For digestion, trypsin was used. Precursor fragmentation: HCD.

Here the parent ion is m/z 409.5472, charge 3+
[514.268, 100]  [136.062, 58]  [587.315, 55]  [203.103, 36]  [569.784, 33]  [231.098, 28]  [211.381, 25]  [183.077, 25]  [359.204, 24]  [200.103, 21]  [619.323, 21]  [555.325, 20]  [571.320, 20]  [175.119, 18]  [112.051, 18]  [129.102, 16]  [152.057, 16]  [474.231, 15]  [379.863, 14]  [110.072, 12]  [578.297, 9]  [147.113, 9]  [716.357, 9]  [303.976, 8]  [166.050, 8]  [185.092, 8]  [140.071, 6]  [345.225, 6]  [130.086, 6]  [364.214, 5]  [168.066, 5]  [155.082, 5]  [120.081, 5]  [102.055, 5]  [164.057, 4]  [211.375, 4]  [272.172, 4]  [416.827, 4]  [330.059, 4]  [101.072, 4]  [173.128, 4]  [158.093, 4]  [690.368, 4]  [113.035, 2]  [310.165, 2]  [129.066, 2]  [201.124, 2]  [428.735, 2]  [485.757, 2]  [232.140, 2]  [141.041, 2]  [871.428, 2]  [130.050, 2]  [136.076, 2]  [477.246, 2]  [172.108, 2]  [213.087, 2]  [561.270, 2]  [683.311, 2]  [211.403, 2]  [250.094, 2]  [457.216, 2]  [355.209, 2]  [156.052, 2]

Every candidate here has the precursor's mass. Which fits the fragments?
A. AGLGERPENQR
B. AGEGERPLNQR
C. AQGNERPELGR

C
Matched b and y ions stand at 3 for A, 3 for B and 10 for C.

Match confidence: very high, 99%
Fragment matches: 514.27 -> y9++ | 569.78 -> y10-NH3++ | 183.08 -> b2-NH3 | 200.10 -> b2 | 571.32 -> y5 | 175.12 -> y1 | 578.30 -> y10++ | 345.23 -> y3 | 364.21 -> y6++ | 102.06 -> imm(E) | 101.07 -> imm(Q) | 158.09 -> y1-NH3 | 428.74 -> y7++ | 485.76 -> y8++ | 232.14 -> y2 | 477.25 -> y8-NH3++ | 172.11 -> a2 | 457.22 -> internal GNER | 355.21 -> y6-H2O++